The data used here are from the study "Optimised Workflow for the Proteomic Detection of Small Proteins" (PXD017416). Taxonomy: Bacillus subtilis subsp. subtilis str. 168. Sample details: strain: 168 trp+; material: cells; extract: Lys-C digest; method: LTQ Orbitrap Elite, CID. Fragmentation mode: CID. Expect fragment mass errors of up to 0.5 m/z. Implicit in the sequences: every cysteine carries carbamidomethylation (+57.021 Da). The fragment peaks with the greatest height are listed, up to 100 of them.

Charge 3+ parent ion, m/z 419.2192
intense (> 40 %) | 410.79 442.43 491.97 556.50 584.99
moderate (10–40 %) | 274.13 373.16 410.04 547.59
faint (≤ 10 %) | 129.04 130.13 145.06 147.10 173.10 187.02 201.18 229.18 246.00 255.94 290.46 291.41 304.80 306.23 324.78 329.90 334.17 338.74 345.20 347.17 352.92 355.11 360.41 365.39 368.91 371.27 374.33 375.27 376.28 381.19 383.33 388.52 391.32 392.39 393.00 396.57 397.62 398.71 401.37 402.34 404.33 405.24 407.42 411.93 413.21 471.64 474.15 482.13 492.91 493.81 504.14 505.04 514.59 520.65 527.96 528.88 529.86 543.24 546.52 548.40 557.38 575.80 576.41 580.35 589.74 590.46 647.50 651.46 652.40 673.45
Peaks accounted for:
130.13 y1-NH3
145.06 b2
274.13 b3
345.20 a4
368.91 y6 2+
373.16 b4
381.19 y3
442.43 y7 2+
491.97 y8 2+
556.50 y9 2+
580.35 y5
584.99 y10 2+
Suggested sequence: SGEVFRAQAYK
Match confidence: confident, 99%
Other possibilities: -
Modifications: none
Formula: C56H86N16O17
Monoisotopic mass: 1254.6357 Da
Cleavages seen: 7 of 10
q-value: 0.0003
Protein match: 5-dehydro-2-deoxygluconokinase (iolC, P42414)
Position in protein: 250-260
Neutral mass: 1254.636 Da